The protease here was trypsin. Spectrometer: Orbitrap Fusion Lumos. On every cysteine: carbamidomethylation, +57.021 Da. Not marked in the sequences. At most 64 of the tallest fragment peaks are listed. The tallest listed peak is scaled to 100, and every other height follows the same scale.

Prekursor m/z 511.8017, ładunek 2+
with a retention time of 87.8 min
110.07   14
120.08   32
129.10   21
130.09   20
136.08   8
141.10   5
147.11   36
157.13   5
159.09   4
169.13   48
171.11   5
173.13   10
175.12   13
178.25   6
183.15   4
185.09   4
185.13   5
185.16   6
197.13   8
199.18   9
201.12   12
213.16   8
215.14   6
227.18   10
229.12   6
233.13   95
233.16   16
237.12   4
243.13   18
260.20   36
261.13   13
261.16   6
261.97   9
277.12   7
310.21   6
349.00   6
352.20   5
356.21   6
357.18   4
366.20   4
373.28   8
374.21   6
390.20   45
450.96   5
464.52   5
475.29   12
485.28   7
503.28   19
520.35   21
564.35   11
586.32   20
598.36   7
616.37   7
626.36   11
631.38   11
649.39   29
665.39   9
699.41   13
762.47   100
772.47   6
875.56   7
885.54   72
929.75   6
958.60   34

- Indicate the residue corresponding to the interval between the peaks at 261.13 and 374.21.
  The difference is 113.08, which corresponds to leucine or isoleucine (L/I), residue mass 113.08.

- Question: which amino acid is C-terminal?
  K, lysine.

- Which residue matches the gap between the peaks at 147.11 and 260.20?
  The gap amounts to 113.09; the matching residue is leucine or isoleucine (L/I) at residue mass 113.08.

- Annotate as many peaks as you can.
  147.11  y1 +K
260.20  y2 +I
373.28  y3 +I
520.35  y4 +F
649.39  y5 +E
762.47  y6 +I
875.56  y7 +I
261.13  b2 +M(+15.99)I
374.21  b3 +I
129.10  y1-H2O
130.09  y1-NH3
631.38  y5-H2O
197.13  b2-CH4SO
310.21  b3-CH4SO
586.32  b5-CH4SO
699.41  b6-CH4SO
233.13  a2
503.28  precursor-NH3^2
199.18  II-CO internal
215.14  IE-CO internal
227.18  II internal
233.16  FI-CO internal
243.13  IE internal
261.16  FI internal
277.12  EF internal
356.21  IIE internal
390.20  IEF internal
120.08  immonium F

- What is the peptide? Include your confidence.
  M(+15.99)IIEFIIK, 99%

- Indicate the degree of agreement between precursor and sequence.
  By calculation the m/z is 511.8014, which means an error of +0.6 ppm.

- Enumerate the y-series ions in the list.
  y1, y2, y3, y4, y5, y6 and y7.